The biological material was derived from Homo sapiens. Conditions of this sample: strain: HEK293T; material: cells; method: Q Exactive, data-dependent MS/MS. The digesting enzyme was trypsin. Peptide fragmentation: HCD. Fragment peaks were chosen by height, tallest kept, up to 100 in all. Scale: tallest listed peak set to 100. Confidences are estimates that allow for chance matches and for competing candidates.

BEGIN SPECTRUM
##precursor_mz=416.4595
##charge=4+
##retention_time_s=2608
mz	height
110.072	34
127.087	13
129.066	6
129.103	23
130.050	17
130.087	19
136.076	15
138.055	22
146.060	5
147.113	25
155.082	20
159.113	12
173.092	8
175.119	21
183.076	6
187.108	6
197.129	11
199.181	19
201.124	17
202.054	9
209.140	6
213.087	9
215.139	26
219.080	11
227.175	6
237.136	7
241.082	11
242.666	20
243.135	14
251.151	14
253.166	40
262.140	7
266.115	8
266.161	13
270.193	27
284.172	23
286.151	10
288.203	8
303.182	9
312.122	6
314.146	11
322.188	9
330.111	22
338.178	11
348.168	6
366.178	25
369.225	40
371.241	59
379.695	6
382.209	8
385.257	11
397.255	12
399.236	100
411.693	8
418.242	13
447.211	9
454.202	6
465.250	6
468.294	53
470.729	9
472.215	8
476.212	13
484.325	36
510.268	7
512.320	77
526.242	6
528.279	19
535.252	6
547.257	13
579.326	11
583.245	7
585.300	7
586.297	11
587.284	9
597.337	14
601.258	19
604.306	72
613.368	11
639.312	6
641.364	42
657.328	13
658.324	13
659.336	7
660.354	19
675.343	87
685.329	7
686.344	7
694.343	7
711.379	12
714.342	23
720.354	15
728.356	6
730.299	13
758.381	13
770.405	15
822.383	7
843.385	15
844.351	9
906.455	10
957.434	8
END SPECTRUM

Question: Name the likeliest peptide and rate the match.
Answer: IRELEEAM[Oxidation]AGERDK (prob. 0.99)

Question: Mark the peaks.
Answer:
127.087  b2-NH3²⁺
129.066  int(AG)
129.103  y1-H2O
130.087  y1-NH3
147.113  y1
215.139  int(EL-CO)
219.080  int(AM[Oxidation])
243.135  int(EL)
253.166  b2-NH3
262.140  y2
270.193  b2
286.151  int(RE)
338.178  y6²⁺
371.241  a3
379.695  y7-CH4SO²⁺
382.209  b3-NH3
399.236  b3
411.693  y7²⁺
418.242  y3
447.211  y8²⁺
484.325  a4
512.320  b4
528.279  int(RELE)
586.297  y5-H2O
587.284  y5-NH3
604.306  y5
613.368  a5
641.364  b5
657.328  y6-H2O
675.343  y6
758.381  y7-CH4SO
770.405  b6
822.383  y7

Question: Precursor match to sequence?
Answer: The mass error is +2.8 ppm, as the calculated m/z is 416.4583.

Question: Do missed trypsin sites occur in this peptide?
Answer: The peptide has 2, after R2 and R12.

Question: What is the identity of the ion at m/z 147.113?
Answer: Ion y1 is the peak at m/z 147.113: the last residue (K), charge 1+.

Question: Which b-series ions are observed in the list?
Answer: b2, b3, b4, b5 and b6.